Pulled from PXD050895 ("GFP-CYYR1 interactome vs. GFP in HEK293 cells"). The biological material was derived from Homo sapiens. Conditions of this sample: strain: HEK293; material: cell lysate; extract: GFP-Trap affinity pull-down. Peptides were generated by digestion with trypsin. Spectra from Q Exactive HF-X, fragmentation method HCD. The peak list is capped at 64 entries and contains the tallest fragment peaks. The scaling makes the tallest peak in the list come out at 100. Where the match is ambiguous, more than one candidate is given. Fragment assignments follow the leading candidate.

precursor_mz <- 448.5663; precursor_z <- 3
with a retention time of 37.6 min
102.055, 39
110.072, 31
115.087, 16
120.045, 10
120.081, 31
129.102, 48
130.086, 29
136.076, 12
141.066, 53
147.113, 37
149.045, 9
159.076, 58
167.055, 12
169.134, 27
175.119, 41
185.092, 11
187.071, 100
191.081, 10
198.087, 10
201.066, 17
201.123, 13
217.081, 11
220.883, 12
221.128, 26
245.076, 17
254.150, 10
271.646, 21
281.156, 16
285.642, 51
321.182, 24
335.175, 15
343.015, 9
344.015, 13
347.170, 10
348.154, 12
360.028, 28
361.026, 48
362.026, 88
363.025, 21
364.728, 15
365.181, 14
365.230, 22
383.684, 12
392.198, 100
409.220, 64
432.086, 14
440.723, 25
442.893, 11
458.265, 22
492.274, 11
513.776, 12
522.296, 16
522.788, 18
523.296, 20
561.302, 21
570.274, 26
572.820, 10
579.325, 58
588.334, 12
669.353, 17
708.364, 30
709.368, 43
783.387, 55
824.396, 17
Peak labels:
y_1: 147.113
y_2: 365.181
y_4: 561.302
y_4^2: 281.156
b_4: 570.274
b_4^2: 285.642
b_5^2: 335.175
b_6: 783.387
b_6^2: 392.198
b_7^2: 440.723
y_1-H2O: 129.102
y_1-NH3: 130.086
y_2-H2O: 347.170
y_2-NH3: 348.154
b_6-NH3^2: 383.684
prec-NH3^3: 442.893
imm E: 102.055
imm H: 110.072
imm F: 120.081
ID: HRFEVNPVW(+31.99)K
Confidence: high
Lower-ranked matches: none found
Modifications: dioxidation on W9; Bond coverage: 6 of 9; Source protein: CTP synthase 1 (CTPS1, P17812); Organism: Homo sapiens; Order taken from the database: H1-E4